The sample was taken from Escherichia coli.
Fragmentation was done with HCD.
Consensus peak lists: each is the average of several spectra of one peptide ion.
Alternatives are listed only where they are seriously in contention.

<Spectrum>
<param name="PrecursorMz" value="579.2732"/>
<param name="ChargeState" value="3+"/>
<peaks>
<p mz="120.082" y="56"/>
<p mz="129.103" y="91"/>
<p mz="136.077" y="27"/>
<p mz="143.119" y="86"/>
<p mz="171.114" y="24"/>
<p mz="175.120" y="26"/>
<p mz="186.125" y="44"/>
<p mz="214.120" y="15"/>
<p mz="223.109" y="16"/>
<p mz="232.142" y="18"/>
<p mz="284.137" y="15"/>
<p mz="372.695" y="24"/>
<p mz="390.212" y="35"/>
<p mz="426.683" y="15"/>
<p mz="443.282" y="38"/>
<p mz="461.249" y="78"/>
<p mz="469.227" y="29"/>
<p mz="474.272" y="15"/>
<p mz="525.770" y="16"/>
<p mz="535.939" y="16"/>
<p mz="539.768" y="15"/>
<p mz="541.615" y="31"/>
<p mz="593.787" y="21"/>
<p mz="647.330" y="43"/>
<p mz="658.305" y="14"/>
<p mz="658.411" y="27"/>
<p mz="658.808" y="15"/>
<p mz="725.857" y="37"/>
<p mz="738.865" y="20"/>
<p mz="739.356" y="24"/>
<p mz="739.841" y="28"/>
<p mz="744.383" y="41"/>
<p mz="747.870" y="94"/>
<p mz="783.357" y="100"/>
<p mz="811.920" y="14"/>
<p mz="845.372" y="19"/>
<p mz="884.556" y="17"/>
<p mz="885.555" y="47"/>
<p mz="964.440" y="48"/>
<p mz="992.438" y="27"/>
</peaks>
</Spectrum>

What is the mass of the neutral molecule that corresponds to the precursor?
The value is 1734.798 Da, the product of (m/z − 1.00728) and 3.

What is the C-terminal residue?
R (arginine).

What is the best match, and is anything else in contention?
- GISYETATFPWAASGR and a sodium ion in place of a proton (+21.982 Da), position not fixed by the fragments, probability 0.99

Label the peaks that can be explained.
F immonium: 120.082
Y immonium: 136.077
a2: 143.119
b2: 171.114
y1: 175.120
y2: 232.142
internal PW: 284.137
y7^2: 372.695
y4: 390.212
y5: 461.249
y6: 647.330
y12^2: 658.305
y12^2 iso1: 658.808
y13^2: 739.841
y7: 744.383
y14^2: 783.357
b8: 845.372
a9: 964.440
b9: 992.438

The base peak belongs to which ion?
m/z: 783.357 | Ion: y14^2 | Description: the last 14 residues (SYETATFPWAASGR), charge 2+

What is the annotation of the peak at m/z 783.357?
At m/z 783.357 the ion is y14^2, which denotes the last 14 residues (SYETATFPWAASGR), charge 2+.

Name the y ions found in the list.
y1, y2, y4, y5, y6, y7, y12, y13 and y14.

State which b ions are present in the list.
b2, b8 and b9.